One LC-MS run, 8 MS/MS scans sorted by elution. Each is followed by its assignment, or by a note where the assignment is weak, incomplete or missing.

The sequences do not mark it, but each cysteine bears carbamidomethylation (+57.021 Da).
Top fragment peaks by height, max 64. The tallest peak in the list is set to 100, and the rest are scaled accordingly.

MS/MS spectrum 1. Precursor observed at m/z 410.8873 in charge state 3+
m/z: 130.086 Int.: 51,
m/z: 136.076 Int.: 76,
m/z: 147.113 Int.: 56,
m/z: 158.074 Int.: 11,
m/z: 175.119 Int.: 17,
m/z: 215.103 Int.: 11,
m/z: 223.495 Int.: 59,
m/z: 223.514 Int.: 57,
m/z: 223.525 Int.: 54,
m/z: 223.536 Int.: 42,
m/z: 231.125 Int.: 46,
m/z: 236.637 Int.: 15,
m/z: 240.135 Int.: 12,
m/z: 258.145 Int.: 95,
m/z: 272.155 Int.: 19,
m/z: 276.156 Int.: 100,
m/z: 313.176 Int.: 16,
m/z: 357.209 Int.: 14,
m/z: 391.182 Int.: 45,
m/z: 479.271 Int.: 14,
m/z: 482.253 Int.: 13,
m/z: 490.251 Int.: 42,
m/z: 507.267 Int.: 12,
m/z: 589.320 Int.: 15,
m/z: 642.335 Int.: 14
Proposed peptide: YKHAAAVVDEK
How sure: high, 95%
Observed mass: 1229.640 Da
Residues whose order the peaks leave open: Y1-A6
Ion assignments: [(130.09, "y(1)-NH3"), (136.08, "immonium Y"), (147.11, "y(1)"), (215.10, "int(VD)"), (258.15, "y(2)-H2O"), (276.16, "y(2)"), (391.18, "y(3)"), (482.25, "b(4)-H2O"), (490.25, "y(4)"), (589.32, "y(5)"), (642.34, "b(6)")]

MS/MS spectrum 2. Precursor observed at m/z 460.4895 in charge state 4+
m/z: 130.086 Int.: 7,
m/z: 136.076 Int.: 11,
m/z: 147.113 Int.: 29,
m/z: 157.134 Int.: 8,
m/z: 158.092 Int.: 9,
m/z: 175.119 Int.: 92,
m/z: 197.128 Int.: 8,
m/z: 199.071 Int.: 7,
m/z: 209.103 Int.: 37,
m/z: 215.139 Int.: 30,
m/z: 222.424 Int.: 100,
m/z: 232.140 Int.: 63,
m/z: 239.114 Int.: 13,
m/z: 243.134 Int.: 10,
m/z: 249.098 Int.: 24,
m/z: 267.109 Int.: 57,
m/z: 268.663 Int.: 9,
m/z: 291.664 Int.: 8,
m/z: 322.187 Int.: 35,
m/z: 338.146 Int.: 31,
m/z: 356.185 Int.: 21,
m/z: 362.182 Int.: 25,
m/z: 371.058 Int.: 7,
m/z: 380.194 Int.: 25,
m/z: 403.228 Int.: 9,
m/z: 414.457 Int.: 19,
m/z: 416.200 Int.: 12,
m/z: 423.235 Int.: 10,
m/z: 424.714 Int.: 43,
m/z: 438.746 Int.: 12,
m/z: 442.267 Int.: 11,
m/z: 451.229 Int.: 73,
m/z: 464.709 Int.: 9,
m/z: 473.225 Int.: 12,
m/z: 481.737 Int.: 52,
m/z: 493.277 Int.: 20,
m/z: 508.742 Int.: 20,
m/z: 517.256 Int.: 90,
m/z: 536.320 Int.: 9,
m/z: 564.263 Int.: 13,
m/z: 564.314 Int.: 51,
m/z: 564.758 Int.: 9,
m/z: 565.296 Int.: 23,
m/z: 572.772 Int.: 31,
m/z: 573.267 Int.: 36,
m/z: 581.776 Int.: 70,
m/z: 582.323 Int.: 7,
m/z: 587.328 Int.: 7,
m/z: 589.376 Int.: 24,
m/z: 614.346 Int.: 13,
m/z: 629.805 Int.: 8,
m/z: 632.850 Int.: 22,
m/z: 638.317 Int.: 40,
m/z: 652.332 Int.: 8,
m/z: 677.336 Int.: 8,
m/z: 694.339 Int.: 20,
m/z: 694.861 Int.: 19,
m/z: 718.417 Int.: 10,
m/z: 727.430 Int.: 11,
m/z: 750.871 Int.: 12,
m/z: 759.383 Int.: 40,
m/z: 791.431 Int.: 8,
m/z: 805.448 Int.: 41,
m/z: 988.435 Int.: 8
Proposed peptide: unidentified
Observed mass: 1837.929 Da

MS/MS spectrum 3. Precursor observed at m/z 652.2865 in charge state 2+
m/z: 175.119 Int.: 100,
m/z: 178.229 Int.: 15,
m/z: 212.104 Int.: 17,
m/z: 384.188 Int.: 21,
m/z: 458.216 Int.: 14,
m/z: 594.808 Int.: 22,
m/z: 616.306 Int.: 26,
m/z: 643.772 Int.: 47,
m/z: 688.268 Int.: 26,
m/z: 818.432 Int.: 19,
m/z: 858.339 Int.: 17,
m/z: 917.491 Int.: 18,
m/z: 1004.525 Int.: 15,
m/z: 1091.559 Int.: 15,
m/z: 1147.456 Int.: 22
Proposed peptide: RWDDDNTPER
How sure: high, 85%
Observed mass: 1302.558 Da
Residues whose order the peaks leave open: W2-D3, N6-E9
Ion assignments: [(175.12, "y(1)"), (384.19, "y(3)-NH3"), (458.22, "b(3)"), (616.31, "y(5)"), (643.77, "p-NH3++"), (688.27, "b(5)"), (1147.46, "y(9)")]
Likely interfering peptide: NPSSVDEVAKEK (2+, m/z 651.83): b(2) 212.10, y(7) 818.43, y(8) 917.49, y(9) 1004.53, y(10) 1091.56

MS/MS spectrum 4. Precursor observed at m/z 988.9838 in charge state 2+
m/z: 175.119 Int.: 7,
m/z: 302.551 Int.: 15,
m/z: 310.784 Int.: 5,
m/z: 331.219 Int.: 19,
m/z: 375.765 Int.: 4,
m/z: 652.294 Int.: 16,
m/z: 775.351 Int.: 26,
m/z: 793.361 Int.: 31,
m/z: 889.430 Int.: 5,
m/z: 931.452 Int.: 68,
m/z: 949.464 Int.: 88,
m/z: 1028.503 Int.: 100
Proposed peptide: no reliable match
Observed mass: 1975.953 Da

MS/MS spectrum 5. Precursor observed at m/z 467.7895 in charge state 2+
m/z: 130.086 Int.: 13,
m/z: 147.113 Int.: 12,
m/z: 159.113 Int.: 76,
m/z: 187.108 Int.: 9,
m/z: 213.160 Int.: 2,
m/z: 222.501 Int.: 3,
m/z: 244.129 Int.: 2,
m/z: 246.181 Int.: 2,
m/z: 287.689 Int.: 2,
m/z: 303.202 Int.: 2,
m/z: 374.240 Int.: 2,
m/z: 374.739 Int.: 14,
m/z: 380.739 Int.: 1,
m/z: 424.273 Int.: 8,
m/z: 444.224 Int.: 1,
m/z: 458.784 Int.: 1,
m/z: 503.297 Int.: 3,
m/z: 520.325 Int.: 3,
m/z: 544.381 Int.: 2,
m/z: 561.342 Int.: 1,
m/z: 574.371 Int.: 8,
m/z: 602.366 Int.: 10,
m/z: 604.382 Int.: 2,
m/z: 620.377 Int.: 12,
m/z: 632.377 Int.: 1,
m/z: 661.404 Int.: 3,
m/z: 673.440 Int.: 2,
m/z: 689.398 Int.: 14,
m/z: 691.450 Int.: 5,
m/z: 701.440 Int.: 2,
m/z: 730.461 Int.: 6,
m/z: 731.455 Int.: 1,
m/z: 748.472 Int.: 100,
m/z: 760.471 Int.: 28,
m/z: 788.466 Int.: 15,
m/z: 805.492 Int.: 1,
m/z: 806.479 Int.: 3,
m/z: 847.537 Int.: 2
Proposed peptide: SVGGIVKFK
How sure: moderate, 65%
Observed mass: 933.564 Da
Ion assignments: [(130.09, "y(1)-NH3"), (147.11, "y(1)"), (159.11, "a(2)"), (187.11, "b(2)"), (213.16, "int(IV)"), (244.13, "b(3)"), (374.74, "y(7)++"), (424.27, "y(8)++"), (458.78, "p-H2O++"), (691.45, "y(6)"), (748.47, "y(7)"), (760.47, "a(8)"), (788.47, "b(8)"), (847.54, "y(8)")]

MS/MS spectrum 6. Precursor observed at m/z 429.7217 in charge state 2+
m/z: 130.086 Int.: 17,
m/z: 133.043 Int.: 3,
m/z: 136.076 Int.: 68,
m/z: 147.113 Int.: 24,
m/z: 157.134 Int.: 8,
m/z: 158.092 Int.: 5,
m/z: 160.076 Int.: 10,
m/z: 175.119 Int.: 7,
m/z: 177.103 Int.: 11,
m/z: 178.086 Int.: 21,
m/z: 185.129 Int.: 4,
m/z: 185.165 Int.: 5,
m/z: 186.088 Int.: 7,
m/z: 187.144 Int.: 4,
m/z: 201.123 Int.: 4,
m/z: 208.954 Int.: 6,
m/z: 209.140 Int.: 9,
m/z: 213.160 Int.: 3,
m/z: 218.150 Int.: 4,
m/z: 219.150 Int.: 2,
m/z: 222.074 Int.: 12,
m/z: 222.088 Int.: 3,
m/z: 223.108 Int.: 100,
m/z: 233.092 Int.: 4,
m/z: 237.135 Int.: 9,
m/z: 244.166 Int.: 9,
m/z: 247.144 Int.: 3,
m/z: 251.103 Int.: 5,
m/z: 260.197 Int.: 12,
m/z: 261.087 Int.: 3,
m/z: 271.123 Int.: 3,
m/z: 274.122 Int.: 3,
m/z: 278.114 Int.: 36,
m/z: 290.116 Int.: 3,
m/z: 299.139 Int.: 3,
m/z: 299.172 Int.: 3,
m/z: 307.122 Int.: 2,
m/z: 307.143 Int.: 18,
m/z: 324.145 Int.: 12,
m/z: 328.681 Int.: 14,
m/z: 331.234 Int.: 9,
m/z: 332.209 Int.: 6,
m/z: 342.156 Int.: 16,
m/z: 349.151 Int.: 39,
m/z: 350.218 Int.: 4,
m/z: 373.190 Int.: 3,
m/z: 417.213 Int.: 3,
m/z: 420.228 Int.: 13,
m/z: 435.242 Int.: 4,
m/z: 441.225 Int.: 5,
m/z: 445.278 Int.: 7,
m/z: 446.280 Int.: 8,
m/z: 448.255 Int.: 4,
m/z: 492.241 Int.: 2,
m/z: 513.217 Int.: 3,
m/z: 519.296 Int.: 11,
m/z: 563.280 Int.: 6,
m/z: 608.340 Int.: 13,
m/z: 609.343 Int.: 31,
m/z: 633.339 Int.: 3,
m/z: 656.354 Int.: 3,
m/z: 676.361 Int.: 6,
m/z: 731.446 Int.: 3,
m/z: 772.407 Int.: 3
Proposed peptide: SYYNAIK
How sure: moderate, 75%
Observed mass: 857.429 Da
Ion assignments: [(130.09, "y(1)-NH3"), (136.08, "immonium Y"), (147.11, "y(1)"), (223.11, "a(2)"), (233.09, "b(2)-H2O"), (251.10, "b(2)"), (260.20, "y(2)"), (299.17, "int(NAI)"), (331.23, "y(3)"), (349.15, "int(YNA)"), (445.28, "y(4)"), (608.34, "y(5)")]

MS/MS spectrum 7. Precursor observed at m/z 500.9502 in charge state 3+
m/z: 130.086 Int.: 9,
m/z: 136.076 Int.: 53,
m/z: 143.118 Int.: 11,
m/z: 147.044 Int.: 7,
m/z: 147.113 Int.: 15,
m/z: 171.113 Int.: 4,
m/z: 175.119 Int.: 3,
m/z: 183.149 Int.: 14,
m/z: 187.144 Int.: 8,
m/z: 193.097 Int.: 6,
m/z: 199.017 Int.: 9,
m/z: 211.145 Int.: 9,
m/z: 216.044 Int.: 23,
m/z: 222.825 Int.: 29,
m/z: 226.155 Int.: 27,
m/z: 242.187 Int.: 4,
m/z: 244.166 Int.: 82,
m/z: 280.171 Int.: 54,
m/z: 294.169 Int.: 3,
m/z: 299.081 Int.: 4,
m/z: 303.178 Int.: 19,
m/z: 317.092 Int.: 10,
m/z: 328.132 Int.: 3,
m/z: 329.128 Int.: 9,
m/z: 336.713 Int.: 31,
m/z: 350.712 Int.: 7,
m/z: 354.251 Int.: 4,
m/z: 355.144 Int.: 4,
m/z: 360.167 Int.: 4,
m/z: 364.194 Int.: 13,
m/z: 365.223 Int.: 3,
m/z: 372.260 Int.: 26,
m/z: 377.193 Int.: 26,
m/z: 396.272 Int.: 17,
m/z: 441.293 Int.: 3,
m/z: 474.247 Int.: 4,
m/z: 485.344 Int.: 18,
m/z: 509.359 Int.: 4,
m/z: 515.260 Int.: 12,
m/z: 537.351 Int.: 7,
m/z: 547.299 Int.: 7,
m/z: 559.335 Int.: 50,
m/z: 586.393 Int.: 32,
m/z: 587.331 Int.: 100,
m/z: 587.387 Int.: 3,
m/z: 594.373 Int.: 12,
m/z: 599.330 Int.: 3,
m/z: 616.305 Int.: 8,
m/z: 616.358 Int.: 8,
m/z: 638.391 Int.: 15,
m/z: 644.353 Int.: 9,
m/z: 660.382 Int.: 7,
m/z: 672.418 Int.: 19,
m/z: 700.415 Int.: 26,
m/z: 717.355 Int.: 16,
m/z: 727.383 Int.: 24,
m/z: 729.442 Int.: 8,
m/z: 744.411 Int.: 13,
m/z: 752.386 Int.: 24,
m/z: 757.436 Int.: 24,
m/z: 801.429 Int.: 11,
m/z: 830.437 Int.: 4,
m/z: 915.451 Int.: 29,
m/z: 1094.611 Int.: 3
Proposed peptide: unknown
Observed mass: 1499.829 Da
Some peaks fit a peptide that may have been co-isolated: YGRPLLGCTIKPK (3+, m/z 501.62): y(1) 147.11, y(2) 244.17, y(3) 372.26, b(3) 377.19, b(4) 474.25, y(4) 485.34, y(5) 586.39, b(5) 587.33, b(6) 700.42, b(7) 757.44

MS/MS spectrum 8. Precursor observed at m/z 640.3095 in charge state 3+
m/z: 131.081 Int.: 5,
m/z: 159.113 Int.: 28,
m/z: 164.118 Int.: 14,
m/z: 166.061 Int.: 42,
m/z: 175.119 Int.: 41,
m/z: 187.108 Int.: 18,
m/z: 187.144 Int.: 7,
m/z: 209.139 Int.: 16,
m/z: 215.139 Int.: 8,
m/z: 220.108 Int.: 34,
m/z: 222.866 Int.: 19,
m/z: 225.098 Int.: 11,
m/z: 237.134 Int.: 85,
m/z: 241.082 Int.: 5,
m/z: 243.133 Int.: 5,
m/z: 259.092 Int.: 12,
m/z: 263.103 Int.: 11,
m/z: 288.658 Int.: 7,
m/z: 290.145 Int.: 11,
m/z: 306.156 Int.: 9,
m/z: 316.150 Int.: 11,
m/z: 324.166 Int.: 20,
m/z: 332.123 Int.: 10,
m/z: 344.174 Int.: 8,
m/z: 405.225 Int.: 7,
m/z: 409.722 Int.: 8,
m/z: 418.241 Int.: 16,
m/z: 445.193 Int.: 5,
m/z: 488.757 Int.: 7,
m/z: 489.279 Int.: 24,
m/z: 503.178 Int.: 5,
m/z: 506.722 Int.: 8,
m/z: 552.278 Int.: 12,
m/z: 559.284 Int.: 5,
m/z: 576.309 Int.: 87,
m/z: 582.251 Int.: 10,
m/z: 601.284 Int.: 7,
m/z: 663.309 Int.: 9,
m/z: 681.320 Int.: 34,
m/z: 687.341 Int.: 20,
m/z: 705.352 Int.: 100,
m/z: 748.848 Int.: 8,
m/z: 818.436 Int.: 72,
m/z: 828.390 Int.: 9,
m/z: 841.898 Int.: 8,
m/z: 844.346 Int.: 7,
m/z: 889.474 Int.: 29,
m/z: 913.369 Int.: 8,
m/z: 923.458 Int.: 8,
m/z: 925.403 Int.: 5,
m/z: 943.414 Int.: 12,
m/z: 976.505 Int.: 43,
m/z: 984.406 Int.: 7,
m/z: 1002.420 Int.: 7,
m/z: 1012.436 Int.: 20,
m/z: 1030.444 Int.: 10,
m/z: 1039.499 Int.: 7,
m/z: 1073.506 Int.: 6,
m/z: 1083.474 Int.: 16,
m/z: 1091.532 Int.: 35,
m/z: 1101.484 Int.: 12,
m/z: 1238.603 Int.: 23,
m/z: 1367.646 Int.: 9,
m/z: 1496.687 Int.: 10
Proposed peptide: unassigned
Observed mass: 1917.907 Da

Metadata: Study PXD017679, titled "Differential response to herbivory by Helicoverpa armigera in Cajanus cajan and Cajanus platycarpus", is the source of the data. Material from Cajanus cajan was analysed. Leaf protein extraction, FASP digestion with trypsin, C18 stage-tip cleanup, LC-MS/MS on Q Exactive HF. The sample: material: leaf. The protease here was trypsin. Acquired on Q Exactive HF.